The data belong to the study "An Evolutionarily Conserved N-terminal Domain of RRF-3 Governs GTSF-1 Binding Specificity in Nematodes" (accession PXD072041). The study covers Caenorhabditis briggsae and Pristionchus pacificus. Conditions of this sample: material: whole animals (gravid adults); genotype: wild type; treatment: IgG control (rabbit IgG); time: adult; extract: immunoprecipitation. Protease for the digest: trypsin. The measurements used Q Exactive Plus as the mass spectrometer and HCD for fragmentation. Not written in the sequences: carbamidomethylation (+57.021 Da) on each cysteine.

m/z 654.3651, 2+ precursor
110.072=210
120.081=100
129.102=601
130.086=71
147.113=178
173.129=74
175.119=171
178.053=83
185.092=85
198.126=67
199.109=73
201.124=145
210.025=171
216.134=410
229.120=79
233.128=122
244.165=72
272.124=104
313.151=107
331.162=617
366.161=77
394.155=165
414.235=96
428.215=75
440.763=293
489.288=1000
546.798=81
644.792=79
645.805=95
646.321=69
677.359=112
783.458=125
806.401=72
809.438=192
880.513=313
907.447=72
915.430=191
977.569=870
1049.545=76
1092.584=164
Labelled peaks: 147.113 -> y1 +K, 783.458 -> y7, 880.513 -> y8 +P, 440.763 -> y8 2+, 977.569 -> y9 +P, 489.288 -> y9 2+, 1092.584 -> y10 +D, 546.798 -> y10 2+, 216.134 -> b2 +SK, 331.162 -> b3 +D, 428.215 -> b4 +P, 129.102 -> y1-H2O, 130.086 -> y1-NH3, 198.126 -> b2-H2O, 199.109 -> b2-NH3, 313.151 -> b3-H2O
Best hit: SKDPPPTPEIVK (prob. 0.90)
Modifications: none
Chemical formula: C59H98N14O19
Bonds covered: 5 of 11
Protein match: Importin subunit alpha (WBGene00273191, A0A2A6C585)
Position in protein: 227-238
Taxon: Pristionchus pacificus